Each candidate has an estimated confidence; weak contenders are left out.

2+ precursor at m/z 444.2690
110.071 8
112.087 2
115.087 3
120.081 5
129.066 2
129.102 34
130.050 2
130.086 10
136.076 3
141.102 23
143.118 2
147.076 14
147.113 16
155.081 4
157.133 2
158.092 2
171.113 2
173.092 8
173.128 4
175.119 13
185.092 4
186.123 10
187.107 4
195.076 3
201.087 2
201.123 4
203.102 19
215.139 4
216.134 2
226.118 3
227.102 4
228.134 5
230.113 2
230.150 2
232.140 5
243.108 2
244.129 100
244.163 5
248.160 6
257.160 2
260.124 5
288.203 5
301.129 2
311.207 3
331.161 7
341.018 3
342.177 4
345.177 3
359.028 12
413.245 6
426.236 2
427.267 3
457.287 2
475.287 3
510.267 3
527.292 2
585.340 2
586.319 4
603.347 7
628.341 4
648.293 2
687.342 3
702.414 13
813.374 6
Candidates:
  (+57.02)-KVQNITK (75%)
  K(+57.02)VQNITK (15%)
Protein: Excitatory amino acid transporter 1 (SLC1A3, P46411); Position in protein: 32-38; Protein's organism: Bos taurus
Peak assignments, taking the likeliest candidate:
y1-H2O: 129.10
y1-NH3: 130.09
y1: 147.11
b1: 186.12
y2-H2O: 230.15
y2: 248.16
y4: 475.29
b4-NH3: 510.27
b4: 527.29
y5-H2O: 585.34
y5-NH3: 586.32
y5: 603.35
y6: 702.41

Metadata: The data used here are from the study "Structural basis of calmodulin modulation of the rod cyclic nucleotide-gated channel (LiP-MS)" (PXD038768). The sample comes from Bos taurus. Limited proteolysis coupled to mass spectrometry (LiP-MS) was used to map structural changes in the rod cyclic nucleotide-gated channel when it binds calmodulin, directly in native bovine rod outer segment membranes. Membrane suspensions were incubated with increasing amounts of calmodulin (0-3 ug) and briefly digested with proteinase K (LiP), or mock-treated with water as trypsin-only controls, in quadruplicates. Recorded for this sample: material: rod outer segment membranes. The sample was digested using trypsin. Acquisition: HCD on Orbitrap Exploris 480.